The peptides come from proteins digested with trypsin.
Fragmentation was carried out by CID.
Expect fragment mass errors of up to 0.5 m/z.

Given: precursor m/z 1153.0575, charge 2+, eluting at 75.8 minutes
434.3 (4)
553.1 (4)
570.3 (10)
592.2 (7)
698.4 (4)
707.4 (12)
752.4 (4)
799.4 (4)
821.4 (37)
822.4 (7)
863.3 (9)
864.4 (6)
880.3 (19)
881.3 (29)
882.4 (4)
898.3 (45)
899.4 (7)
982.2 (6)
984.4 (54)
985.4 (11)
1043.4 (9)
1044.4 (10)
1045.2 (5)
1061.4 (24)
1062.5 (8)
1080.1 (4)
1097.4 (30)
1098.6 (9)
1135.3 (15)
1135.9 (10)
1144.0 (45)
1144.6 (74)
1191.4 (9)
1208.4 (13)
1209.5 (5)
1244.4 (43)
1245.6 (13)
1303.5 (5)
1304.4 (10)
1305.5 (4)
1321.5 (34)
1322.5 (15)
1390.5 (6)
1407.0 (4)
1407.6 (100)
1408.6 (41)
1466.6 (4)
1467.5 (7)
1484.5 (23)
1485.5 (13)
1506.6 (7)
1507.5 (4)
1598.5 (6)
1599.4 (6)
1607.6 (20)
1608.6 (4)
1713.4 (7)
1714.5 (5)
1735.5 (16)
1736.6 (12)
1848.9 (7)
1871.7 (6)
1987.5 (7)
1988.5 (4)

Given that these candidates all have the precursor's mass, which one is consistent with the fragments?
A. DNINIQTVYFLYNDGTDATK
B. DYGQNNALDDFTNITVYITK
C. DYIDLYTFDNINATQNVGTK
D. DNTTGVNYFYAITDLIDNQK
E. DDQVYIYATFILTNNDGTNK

Option A. Series b and y, matched ions: 24 for A, 2 for B, 1 for C, 0 for D and 2 for E.

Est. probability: 99%
Interpreted peaks: b5-NH3 at 553.1, b5 at 570.3, y6 at 592.2, b6 at 698.4, y7 at 707.4, b7 at 799.4, y8 at 821.4, y8 isotope at 822.4, b8-H2O at 880.3, b8-NH3 at 881.3, b8-NH3 isotope at 882.4, b8 at 898.3, b8 isotope at 899.4, y9 at 984.4, y9 isotope at 985.4, b9-H2O at 1043.4, b9-NH3 at 1044.4, b9-NH3 isotope at 1045.2, b9 at 1061.4, b9 isotope at 1062.5, y10 at 1097.4, y10 isotope at 1098.6, p-H2O^2 at 1144.0, b10-NH3 at 1191.4, b10 at 1208.4, b10 isotope at 1209.5, y11 at 1244.4, y11 isotope at 1245.6, b11-H2O at 1303.5, b11-NH3 at 1304.4, b11-NH3 isotope at 1305.5, b11 at 1321.5, b11 isotope at 1322.5, y12-NH3 at 1390.5, y12 at 1407.6, y12 isotope at 1408.6, b12-H2O at 1466.6, b12-NH3 at 1467.5, b12 at 1484.5, b12 isotope at 1485.5, y13 at 1506.6, y13 isotope at 1507.5, b13 at 1598.5, b13 isotope at 1599.4, y14 at 1607.6, y14 isotope at 1608.6, y15 at 1735.5, y15 isotope at 1736.6, y16 at 1848.9, b16 at 1871.7